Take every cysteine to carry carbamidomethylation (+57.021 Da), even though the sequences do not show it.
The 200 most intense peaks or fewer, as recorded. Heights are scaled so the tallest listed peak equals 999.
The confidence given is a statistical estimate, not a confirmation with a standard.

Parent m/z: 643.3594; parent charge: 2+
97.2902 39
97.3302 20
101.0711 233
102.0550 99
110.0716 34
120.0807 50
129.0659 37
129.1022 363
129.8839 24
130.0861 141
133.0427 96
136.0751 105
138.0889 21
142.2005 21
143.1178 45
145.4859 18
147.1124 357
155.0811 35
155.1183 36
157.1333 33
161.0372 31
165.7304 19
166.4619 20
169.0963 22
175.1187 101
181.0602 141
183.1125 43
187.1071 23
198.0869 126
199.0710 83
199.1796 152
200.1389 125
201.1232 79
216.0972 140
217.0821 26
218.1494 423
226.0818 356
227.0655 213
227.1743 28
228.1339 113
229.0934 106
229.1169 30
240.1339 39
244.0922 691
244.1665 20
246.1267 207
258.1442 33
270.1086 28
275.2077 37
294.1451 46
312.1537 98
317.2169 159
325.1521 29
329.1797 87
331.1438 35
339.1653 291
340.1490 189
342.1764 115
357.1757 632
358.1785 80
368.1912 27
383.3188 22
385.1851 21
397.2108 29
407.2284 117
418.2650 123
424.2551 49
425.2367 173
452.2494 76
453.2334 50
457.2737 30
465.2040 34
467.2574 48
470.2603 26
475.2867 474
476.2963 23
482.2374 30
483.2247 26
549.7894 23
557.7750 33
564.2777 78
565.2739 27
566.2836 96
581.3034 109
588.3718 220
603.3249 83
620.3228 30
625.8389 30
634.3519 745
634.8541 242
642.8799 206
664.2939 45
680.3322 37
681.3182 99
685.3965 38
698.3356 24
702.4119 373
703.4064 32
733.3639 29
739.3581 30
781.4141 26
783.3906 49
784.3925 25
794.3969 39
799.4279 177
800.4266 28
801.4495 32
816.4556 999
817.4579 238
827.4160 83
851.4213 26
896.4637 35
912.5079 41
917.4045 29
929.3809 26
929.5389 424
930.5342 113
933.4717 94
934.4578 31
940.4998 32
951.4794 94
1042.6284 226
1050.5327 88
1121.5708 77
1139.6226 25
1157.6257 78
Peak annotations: 147.1124 (y1) | 218.1494 (y2) | 317.2169 (y3) | 418.2650 (y4) | 475.2867 (y5) | 588.3718 (y6) | 702.4119 (y7) | 816.4556 (y8) | 929.5389 (y9) | 1042.6284 (y10) | 244.0922 (b2) | 357.1757 (b3) | 470.2603 (b4) | 129.1022 (y1-H2O) | 130.0861 (y1-NH3) | 200.1389 (y2-H2O) | 201.1232 (y2-NH3) | 457.2737 (y5-H2O) | 799.4279 (y8-NH3) | 912.5079 (y9-NH3) | 226.0818 (b2-H2O) | 227.0655 (b2-NH3) | 339.1653 (b3-H2O) | 340.1490 (b3-NH3) | 452.2494 (b4-H2O) | 453.2334 (b4-NH3) | 680.3322 (b6-H2O) | 681.3182 (b6-NH3) | 794.3969 (b7-NH3) | 851.4213 (b8-NH3) | 951.4794 (b9-H2O) | 101.0711 (a1) | 216.0972 (a2) | 329.1797 (a3) | 634.3519 (prec-H2O²⁺) | 199.1796 (internal-LI-CO) | 227.1743 (internal-LI) | 228.1339 (internal-IN) | 229.0934 (internal-NN) | 229.1169 (internal-DL) | 240.1339 (internal-GTV-H2O) | 258.1442 (internal-GTV) | 342.1764 (internal-INN) | 358.1785 (b3 isotope) | 634.8541 (prec-H2O²⁺ isotope) | 800.4266 (y8-NH3 isotope) | 817.4579 (y8 isotope) | 930.5342 (y9 isotope)
Top candidate: QDLINNLGTVAK [99%]
Matched intensity: 71%
Bonds covered: 10 of 11
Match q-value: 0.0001
From protein: Putative heat shock protein 90 (TGGT1_244560, S7VTT7)
Location: 169-180
Organism: Toxoplasma gondii
Measured neutral mass: 1284.704 Da
Order not shown by the fragments: Q1-D2

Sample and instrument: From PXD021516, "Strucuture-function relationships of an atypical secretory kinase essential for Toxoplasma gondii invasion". Organism of origin: Toxoplasma gondii GT1. The proteins underwent trypsin digestion. Note that the instrument was Q Exactive Plus.